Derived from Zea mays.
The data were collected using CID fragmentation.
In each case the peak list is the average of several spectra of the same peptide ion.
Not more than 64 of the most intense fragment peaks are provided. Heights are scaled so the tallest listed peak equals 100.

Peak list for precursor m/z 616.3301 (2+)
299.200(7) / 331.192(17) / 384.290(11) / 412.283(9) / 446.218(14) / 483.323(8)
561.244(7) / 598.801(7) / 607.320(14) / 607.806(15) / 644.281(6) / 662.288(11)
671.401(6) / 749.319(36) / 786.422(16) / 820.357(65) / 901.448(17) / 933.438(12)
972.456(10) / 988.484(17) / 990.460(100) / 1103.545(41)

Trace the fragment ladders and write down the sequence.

With a charge of 2+, the precursor at m/z 616.3301 amounts to 1230.646 Da as a neutral molecule.

y series (read from the C-terminus; start 19.018, water plus a proton):
y ion 331.192: +312.174 = an open gap
y ion 446.218: +115.026 = D
y ion 561.244: +115.026 = D
y ion 662.288: +101.044 = T
y ion 749.319: +87.031 = S
y ion 820.357: +71.038 = A
y ion 933.438: +113.081 = L/I
y ion 990.460: +57.022 = G
y ion 1103.545: +113.085 = L/I
Between the last y ion and the whole peptide (MH+): 128.11 = K

b series, reading in from the N-terminus, initial value a proton (1.007):
b ion 299.200: +298.193 = an open gap
b ion 412.283: +113.083 = L/I
b ion 483.323: +71.040 = A
b ion 671.401: +188.078 = a gap that fits G + M, or S + T (order open)
b ion 786.422: +115.021 = D
b ion 901.448: +115.026 = D
b ion 988.484: +87.036 = S
The last b ion falls 225.16 short of MH+ minus water, which corresponds to a gap that fits K + P (order open)

From these steps alone: KLGLASTDDS{225.16}. L stands for leucine or isoleucine, which have the same mass.

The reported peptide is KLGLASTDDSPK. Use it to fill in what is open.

225.16 = PK (calculated 225.148)
Peptide mass: 1230.646 Da (calculated).

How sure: confident
Labelled peaks: y3+ (331.192); y4+ (446.218); y5+ (561.244); y6+ (662.288); y7+ (749.319); y8+ (820.357); y9+ (933.438); y10+ (990.460); y11+ (1103.545); b3+ (299.200); b4+ (412.283); b5+ (483.323); b7+ (671.401); b8+ (786.422); b9+ (901.448); b10+ (988.484); y6-H2O+ (644.281); y10-H2O+ (972.456); a4+ (384.290); precursor-H2O++ (607.320); precursor-NH3++ (607.806)